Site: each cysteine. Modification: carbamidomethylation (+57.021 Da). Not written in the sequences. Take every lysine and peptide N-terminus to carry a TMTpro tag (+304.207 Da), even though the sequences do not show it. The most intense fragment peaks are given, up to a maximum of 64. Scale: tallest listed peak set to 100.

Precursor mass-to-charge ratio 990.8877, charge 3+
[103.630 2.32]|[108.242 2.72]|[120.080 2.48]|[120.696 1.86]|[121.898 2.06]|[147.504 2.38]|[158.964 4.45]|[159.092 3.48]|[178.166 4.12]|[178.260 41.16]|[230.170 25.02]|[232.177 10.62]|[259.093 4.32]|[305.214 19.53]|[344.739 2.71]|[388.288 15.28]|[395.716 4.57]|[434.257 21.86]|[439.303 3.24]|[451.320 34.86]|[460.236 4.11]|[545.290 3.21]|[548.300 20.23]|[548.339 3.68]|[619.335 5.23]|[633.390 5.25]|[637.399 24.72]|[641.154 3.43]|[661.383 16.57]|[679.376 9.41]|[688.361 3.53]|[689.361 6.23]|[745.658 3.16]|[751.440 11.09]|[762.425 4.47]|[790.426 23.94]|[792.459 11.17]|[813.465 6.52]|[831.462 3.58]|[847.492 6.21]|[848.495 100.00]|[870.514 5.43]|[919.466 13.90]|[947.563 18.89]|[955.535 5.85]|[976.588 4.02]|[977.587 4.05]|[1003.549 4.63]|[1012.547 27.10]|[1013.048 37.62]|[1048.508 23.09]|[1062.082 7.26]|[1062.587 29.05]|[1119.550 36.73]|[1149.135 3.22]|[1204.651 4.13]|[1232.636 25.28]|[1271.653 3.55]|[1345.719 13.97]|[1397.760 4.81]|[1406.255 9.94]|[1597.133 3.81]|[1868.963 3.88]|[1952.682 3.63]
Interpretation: ENLEEEAIIMKDVPNWK
Confidence: 99%
PTMs: only the fixed ones | Calculated mass: 2969.6354 Da | Precursor mass error: +2.0 ppm | Intensity explained: 72% | Bond coverage: 15 of 16 | Source protein: NADH dehydrogenase [ubiquinone] 1 alpha subcomplex subunit 13 (Ndufa13, Q9ERS2) | Protein positions: 89-105 | Taxon: Mus musculus | Measured neutral mass: 2969.641 Da
Fragment ions: y1 = 451.320 | y2 = 637.399 | y3 = 751.440 | y4 = 848.495 | y5 = 947.563 | y6 = 1062.587 | y8^2 = 813.465 | b1 = 434.257 | b2 = 548.300 | b3 = 661.383 | b4 = 790.426 | b5 = 919.466 | b6 = 1048.508 | b7 = 1119.550 | b8 = 1232.636 | b9 = 1345.719 | b12^2 = 1012.547 | b13^2 = 1062.082 | y4-NH3 = 831.462 | b12-H2O^2 = 1003.549 | a3 = 633.390 | int(EE) = 259.093 | int(KD) = 548.339 | int(MKD) = 679.376 | int(IMKD) = 792.459 | imm. W = 159.092 | intact tag = 305.214 | b12^2 M+1 = 1013.048

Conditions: The sample comes from Mus musculus. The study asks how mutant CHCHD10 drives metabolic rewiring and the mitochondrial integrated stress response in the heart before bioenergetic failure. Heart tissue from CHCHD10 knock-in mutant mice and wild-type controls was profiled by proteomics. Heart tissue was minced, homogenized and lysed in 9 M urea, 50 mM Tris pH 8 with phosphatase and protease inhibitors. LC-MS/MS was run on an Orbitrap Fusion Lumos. The proteins were cleaved with trypsin. The spectra come from Orbitrap Fusion Lumos, and fragmentation was by HCD.